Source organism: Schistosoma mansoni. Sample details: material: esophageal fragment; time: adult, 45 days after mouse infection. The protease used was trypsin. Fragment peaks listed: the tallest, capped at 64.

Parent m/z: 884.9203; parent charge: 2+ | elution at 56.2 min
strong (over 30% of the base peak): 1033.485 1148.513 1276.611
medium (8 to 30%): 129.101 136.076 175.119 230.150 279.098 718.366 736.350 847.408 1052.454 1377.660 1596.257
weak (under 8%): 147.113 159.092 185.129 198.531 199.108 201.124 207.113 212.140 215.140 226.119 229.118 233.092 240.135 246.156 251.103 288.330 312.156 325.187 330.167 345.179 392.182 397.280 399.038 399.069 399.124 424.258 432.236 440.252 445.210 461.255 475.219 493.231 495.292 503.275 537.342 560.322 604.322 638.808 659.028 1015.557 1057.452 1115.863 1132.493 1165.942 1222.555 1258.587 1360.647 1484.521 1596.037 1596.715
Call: YDITKDWENTAWAR
Est. probability: 99%
Mods: none; Elemental formula: C80H113N21O25; Precursor error: +2.5 ppm; Share of listed intensity explained: 77%; Bond coverage: 12 of 13; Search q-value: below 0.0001; Observed mass: 1767.826 Da
Annotated peaks:
136.076  Y immonium
159.092  W immonium
175.119  y1
201.124  int DI-CO
212.140  int TK-H2O
215.140  int IT
229.118  int DI
230.150  int TK
246.156  y2
251.103  a2
279.098  b2
312.156  int DIT-H2O
330.167  int DIT
345.179  int TKD
392.182  b3
432.236  y3
475.219  b4-H2O
493.231  b4
503.275  y4
604.322  y5
638.808  y10 2+
718.366  y6
736.350  b6
847.408  y7
1033.485  y8
1148.513  y9
1258.587  y10-H2O
1276.611  y10
1377.660  y11